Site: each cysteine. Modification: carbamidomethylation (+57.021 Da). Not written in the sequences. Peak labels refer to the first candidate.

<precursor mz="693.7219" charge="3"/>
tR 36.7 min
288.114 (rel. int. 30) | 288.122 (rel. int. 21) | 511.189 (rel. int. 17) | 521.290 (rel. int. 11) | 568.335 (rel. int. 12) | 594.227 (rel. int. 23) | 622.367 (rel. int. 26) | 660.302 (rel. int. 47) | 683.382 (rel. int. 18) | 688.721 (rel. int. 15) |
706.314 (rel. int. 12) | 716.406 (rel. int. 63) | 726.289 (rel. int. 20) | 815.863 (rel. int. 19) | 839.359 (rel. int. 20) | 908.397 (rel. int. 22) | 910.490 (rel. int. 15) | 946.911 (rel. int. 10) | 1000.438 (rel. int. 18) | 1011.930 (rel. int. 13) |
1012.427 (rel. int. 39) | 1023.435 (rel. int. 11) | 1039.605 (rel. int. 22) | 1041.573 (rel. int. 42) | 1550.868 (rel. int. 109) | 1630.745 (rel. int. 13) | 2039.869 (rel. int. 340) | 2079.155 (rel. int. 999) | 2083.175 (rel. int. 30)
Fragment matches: 716.406 -> y6; 1041.573 -> y9; 521.290 -> y9^2; 1550.868 -> y15; 288.122 -> b3; 683.382 -> b7; 910.490 -> b10; 568.335 -> b12^2; 2079.155 -> prec
Assignment: SEALKPGGGIKPDLPFTPVR
P(correct): 90%
Alternative assignments: n/a
Modifications: none | Precursor mass error: -4.1 ppm | Intensity explained: 63% | Bond coverage: 7 of 19 | Protein match: Molybdenum cofactor biosynthesis protein B (moaB, A0A0H3C3L0) | Organism: Caulobacter vibrioides | Precursor neutral mass: 2078.144 Da | Residues the ladder does not order: S1-A3, L4-K5, P6-G7, G8-I10, D13-L14, P15-R20

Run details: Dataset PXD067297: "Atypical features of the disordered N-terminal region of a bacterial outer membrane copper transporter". Material from Caulobacter vibrioides NA1000 was analysed. Experimental condition: strain: NA1000; medium: PYE. Enzyme: trypsin. The measurements were made on timsTOF Pro.